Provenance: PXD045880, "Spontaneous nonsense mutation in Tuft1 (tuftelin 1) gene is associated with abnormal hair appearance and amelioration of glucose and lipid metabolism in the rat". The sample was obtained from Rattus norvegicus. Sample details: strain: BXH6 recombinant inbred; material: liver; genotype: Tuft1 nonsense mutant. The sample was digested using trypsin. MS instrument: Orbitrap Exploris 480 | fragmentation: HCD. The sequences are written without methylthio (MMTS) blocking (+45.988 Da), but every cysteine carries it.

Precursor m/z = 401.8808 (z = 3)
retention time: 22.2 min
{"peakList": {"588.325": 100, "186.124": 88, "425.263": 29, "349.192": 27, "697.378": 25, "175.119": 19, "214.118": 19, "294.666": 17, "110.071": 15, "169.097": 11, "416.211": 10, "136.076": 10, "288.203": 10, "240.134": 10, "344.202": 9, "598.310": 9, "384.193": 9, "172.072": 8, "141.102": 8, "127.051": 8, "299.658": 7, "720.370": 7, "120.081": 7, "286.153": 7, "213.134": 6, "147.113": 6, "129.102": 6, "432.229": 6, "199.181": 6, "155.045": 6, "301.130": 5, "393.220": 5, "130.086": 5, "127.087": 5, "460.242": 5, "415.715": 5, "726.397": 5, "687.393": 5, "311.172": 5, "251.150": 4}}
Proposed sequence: GNLAQAVEHHK, probability 0.90
Mass error: +4.1 ppm
Bond coverage: 4 of 10
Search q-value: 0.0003
Source protein: Golgin B1 (Golgb1, G3V6A8)
Neutral mass: 1202.621 Da
Order not fixed by the main ion series: G1-N2, A4-Q5, A6-H10
Peak annotations:
- H immonium, 110.071
- y1-H2O, 129.102
- y1-NH3, 130.086
- y1, 147.113
- b2-NH3, 155.045
- b2, 172.072
- y7-H2O^2, 415.715
- y7-NH3^2, 416.211
- y8^2, 460.242
- y6, 720.370